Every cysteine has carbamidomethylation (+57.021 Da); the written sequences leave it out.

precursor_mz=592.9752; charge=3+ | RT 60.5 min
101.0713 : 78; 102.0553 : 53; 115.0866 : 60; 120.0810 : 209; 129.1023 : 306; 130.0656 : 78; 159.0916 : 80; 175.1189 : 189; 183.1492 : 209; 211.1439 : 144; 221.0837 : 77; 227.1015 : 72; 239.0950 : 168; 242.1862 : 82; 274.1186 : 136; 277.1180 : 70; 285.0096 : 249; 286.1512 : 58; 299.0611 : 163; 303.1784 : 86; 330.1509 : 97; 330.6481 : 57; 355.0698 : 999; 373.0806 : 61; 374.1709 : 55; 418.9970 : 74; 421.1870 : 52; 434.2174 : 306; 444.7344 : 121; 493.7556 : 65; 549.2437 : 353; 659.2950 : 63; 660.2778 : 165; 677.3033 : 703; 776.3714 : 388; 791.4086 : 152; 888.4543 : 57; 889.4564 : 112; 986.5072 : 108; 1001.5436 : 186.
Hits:
* LKSWFEPLVQDMQR	99%
Monoisotopic mass: 1775.9029 Da | Error: +0.5 ppm | Intensity explained: 66% | Backbone bonds with an ion: 9 of 13 | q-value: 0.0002 | Source protein: Apolipoprotein E (NOP53, A0ABI7Y5R7) | Species: Felis catus
Fragment assignments:
101.0713 → Imm-Q
102.0553 → Imm-E
120.0810 → Imm-F
159.0916 → Imm-W
175.1189 → y1
183.1492 → internal PL-CO
211.1439 → internal PL
227.1015 → internal EP
242.1862 → b2
274.1186 → internal SW
277.1180 → internal FE
286.1512 → y2-NH3
303.1784 → y2
330.1509 → y5-H2O²⁺
374.1709 → internal FEP
421.1870 → internal SWF
434.2174 → y3
444.7344 → b7²⁺
493.7556 → y8²⁺
549.2437 → y4
659.2950 → y5-H2O
660.2778 → y5-NH3
677.3033 → y5
776.3714 → y6
791.4086 → b6
888.4543 → b7
889.4564 → y7
986.5072 → y8
1001.5436 → b8

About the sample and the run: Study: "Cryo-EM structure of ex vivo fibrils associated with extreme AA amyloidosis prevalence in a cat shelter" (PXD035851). The origin of the sample is Felis catus. Experimental condition: strain: domestic short hair; material: kidney; health: AA amyloidosis with renal failure; setting: animal shelter. Digestion was done with trypsin. Mass spectrometer Q Exactive, fragmentation HCD.